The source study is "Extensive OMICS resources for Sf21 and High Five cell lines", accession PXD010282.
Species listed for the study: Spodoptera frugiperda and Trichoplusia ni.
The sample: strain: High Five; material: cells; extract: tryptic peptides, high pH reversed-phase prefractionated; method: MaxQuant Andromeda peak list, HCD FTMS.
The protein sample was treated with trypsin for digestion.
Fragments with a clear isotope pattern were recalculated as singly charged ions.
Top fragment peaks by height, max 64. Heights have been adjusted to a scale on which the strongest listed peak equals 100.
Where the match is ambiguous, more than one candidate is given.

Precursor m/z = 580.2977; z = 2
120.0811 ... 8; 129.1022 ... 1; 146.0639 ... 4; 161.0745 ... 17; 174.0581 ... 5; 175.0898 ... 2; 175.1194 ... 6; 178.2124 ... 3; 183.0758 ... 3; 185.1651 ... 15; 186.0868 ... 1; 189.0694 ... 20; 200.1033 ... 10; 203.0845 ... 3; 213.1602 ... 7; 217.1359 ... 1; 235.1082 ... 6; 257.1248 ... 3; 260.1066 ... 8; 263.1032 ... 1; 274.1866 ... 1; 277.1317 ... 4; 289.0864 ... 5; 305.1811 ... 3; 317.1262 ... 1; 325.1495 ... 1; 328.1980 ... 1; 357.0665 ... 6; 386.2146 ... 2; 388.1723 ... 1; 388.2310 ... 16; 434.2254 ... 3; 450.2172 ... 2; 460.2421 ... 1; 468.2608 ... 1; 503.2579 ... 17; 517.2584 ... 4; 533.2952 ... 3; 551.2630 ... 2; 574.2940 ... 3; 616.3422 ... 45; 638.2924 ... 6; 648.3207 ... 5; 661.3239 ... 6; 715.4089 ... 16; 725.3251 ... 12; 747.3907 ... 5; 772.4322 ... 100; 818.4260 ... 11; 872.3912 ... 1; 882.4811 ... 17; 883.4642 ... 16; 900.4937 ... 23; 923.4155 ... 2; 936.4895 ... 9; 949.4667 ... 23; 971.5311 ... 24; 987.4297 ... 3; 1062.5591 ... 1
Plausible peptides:
  GMAQGVLDNVR (prob. 99%)
Calculated mass: 1158.5815 Da; Precursor mass error: -0.6 ppm; Explained intensity: 70%; Bond coverage: 9 of 10; Organism: Trichoplusia ni; Measured neutral mass: 1158.581 Da; Residues the ladder does not order: G1-M2
Matched peaks: 161.0745 is a2, 175.0898 is internal-MA-CO, 175.1194 is y1, 185.1651 is internal-VL-CO, 186.0868 is internal-QG, 189.0694 is b2, 200.1033 is internal-AQ, 203.0845 is internal-MA, 213.1602 is internal-VL, 257.1248 is internal-AQG, 260.1066 is b3, 274.1866 is y2, 388.2310 is y3, 503.2579 is y4, 616.3422 is y5, 715.4089 is y6, 772.4322 is y7, 882.4811 is y8-H2O, 883.4642 is y8-NH3, 900.4937 is y8, 971.5311 is y9